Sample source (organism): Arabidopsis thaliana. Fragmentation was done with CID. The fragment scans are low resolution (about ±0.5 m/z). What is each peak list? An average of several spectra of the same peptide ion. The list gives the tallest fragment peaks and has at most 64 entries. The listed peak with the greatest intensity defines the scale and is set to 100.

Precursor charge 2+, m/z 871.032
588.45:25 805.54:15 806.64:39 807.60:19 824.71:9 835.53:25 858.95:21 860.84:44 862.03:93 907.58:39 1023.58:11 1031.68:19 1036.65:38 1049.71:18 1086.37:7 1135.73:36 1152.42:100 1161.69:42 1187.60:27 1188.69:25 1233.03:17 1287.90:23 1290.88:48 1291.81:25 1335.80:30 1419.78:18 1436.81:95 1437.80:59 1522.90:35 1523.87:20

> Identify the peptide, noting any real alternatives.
{"[+304.2054]-TSLVETLLEK[+304.2054]": "99%"}

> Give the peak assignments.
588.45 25 b3-H2O
805.54 15 unknown
806.64 39 y4
807.60 19 y4 M+1
824.71 9 unknown
835.53 25 unknown
858.95 21 unknown
860.84 44 unknown
862.03 93 prec-H2O(2+)
907.58 39 y5
1023.58 11 unknown
1031.68 19 unknown
1036.65 38 y6
1049.71 18 unknown
1086.37 7 unknown
1135.73 36 y7
1152.42 100 unknown
1161.69 42 b8
1187.60 27 unknown
1188.69 25 unknown
1233.03 17 unknown
1287.90 23 unknown
1290.88 48 b9
1291.81 25 b9 M+1
1335.80 30 y9
1419.78 18 unknown
1436.81 95 unknown
1437.80 59 unknown
1522.90 35 unknown
1523.87 20 unknown

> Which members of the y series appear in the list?
y4, y5, y6, y7 and y9.

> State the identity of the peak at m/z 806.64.
The peak at m/z 806.64 comes from y4, that is, the last 4 residues (LLEK), charge 1+.

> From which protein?
Tropinone reductase homolog At5g06060 (At5g06060, Q9LHT0), residues 196 to 205.

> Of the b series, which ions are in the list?
b8 and b9.